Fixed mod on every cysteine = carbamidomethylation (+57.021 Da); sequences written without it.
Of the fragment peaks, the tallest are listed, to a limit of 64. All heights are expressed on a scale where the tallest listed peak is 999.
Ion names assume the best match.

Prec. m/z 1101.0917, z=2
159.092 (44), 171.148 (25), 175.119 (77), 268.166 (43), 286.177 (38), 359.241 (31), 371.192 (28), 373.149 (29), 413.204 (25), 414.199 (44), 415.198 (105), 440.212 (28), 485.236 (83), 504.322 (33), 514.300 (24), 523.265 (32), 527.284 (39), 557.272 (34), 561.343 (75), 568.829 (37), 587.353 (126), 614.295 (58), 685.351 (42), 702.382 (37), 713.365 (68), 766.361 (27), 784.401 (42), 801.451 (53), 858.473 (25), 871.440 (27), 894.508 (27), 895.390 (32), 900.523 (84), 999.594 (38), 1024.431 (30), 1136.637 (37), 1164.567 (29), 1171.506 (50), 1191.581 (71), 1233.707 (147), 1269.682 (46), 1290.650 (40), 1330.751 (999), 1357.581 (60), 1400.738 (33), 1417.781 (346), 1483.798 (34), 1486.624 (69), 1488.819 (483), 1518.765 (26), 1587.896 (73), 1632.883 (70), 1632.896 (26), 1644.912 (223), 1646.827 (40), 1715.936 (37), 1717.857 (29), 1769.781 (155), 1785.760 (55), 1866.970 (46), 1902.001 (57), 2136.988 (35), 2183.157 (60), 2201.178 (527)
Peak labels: 1330.751 y12, 2201.178 precursor, 1488.819 y14, 1417.781 y13, 1644.912 y16, 1233.707 y11, 587.353 y5, 415.198 b3, 900.523 y8, 175.119 y1, 1587.896 y15, 713.365 b7, 614.295 b6, 1902.001 y19, 801.451 y7, 159.092 W immonium, 685.351 y6-NH3, 784.401 b8, 999.594 y9, 1136.637 y10, 702.382 y6, 1715.936 y17, 568.829 y10++, 557.272 b5, 1400.738 b14, 359.241 y3, 373.149 int(WDA), 871.440 b9, 858.473 y17++
Best match: LWDAAGVASPPHVVVDVEALR, probability 99%
Chemical formula: C100H157N27O29
Monoisotopic mass: 2200.1641 Da
Precursor mass error: +2.2 ppm
Matched intensity: 71%
Bond coverage: 17 of 20
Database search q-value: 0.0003
From protein: ATP-grasp domain-containing protein (SRIMR7_39975, A0ABY3ZES8)
Residues: 169-189
Taxon: Streptomyces rimosus
Measured neutral mass: 2200.169 Da
Order not shown by the fragments: L1-W2, V17-E18, A19-L20

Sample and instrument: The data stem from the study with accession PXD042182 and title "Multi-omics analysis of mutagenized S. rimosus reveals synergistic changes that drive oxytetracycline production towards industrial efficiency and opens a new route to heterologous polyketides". organism=Streptomyces rimosus subsp. rimosus. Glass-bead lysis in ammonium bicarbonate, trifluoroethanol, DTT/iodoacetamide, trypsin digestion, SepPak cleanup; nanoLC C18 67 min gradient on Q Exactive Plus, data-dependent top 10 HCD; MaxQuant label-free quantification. Proteolysis was carried out with trypsin. The software merged each recognised isotope cluster into one peak at charge 1.